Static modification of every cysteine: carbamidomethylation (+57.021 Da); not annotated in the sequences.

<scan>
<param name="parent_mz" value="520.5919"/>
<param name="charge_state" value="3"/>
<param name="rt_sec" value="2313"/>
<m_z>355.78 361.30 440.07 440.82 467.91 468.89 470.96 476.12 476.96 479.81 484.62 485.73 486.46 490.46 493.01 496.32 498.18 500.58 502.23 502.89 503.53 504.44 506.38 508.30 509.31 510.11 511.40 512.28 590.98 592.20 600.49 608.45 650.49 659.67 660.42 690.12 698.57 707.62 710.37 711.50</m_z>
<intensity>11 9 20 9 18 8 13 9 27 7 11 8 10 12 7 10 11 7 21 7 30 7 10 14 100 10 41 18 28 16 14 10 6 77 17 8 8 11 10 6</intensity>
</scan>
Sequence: NQHLDQNPHDLTK
Assignment confidence: 99%
Lower-ranked matches: none in contention
Mods: none; Formula: C65H102N22O23; Backbone bonds with an ion: 7 of 12; Protein: Pre-rRNA-processing protein IPI1 (IPI1, P38803); Protein's organism: Saccharomyces cerevisiae; Residues the ladder does not order: N1-Q2, L4-D5, Q6-N7, P8-H9, L11-T12
Explained peaks:
355.78,y6++
361.30,y3
476.12,y4
476.96,y8++
590.98,y10++
600.49,b10++
650.49,y11-H2O++
659.67,y11++
707.62,b12++
710.37,y6
711.50,y6 isotope

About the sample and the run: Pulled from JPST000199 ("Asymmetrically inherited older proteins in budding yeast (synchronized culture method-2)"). The biological source of the sample is Saccharomyces cerevisiae. Recorded for this sample: run type: fraction series; material: mother cells; time: one synchronized cell cycle from virgin G1 cells; fraction: 12. Protease: trypsin. Source instrument: LTQ Orbitrap. MS2 resolution: low (0.5 m/z tolerance).